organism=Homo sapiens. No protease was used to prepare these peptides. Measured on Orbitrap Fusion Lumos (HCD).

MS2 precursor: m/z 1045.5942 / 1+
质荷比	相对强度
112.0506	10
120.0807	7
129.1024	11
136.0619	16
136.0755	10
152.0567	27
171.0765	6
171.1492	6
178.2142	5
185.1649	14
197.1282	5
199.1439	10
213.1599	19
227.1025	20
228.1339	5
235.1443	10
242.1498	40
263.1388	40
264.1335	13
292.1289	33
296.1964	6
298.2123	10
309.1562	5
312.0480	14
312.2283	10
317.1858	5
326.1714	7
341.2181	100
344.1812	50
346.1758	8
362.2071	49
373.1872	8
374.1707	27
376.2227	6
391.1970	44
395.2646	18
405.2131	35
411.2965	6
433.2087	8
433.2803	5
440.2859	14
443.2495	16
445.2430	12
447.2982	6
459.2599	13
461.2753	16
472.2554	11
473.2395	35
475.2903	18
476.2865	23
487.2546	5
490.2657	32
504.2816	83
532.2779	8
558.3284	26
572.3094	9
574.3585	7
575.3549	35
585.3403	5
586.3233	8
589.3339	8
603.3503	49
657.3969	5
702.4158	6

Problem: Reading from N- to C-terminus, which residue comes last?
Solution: Valine, V.

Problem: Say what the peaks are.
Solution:
  344.18 y3
  443.25 y4
  213.16 b2
  341.22 b3
  504.28 b4
  603.35 b5
  702.42 b6
  326.17 y3-H2O
  487.25 b4-NH3
  585.34 b5-H2O
  586.32 b5-NH3
  185.16 a2
  476.29 a4
  575.35 a5
  296.20 int VVP
  362.21 int YVV
  391.20 int QYV
  405.21 int LQY
  459.26 int YVVP
  490.27 int QYVV
  136.08 imm. Y

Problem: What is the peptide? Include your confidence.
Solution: VLQYVVPEV
ID confidence: almost certain

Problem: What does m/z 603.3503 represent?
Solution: At m/z 603.3503: b5, corresponding to the first 5 residues (VLQYV), charge 1+.

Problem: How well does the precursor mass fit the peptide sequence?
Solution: Computed m/z 1045.5928, giving +1.3 ppm error.

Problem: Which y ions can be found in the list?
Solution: y3 and y4.

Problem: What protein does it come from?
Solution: Eukaryotic translation initiation factor 3 subunit A (EIF3A, Q14152), residues 379 to 387.